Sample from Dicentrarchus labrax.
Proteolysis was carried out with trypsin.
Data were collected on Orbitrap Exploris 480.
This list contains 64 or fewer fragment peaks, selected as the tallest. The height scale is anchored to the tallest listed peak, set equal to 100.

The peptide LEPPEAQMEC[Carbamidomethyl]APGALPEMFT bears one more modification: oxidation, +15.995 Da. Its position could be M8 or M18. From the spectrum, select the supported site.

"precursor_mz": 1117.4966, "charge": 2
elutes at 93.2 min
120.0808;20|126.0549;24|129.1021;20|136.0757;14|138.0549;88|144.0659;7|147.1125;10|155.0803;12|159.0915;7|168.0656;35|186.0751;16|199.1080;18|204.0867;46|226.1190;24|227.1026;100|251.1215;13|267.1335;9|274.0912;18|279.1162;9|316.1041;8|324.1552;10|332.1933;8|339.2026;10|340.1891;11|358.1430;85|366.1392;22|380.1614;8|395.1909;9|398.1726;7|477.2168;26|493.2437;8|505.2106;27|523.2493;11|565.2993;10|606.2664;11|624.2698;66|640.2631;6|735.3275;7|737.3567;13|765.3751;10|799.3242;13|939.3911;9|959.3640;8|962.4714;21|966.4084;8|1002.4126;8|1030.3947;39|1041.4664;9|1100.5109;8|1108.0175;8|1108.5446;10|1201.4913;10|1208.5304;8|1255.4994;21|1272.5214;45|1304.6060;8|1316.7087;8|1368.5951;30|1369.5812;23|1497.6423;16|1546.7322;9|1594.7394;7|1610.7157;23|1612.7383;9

Modified at M8: LEPPEAQM[Oxidation]EC[Carbamidomethyl]APGALPEMFT. Checked against y5 at 624.2698, b11 at 1272.5214 and b12 at 1369.5812: M8 fits, no fit for M18.

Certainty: near certain, 99%
Assignments:
ion	m/z
F immonium	120.0808
internal-APG	226.1190
y2	267.1335
internal-EPP	324.1552
internal-PGAL	339.2026
b3	340.1891
internal-PEM	358.1430
y3-H2O	380.1614
internal-PPEA	395.1909
y3	398.1726
internal-PEMF	505.2106
internal-PPEAQ	523.2493
internal-PGALPE	565.2993
y5-H2O	606.2664
y5	624.2698
y6	737.3567
b7	765.3751
y9	962.4714
b9	1041.4664
b10	1201.4913
b11-CH4SO	1208.5304
b11-NH3	1255.4994
b11	1272.5214
b12	1369.5812
b14	1497.6423
b15-CH4SO	1546.7322
b15	1610.7157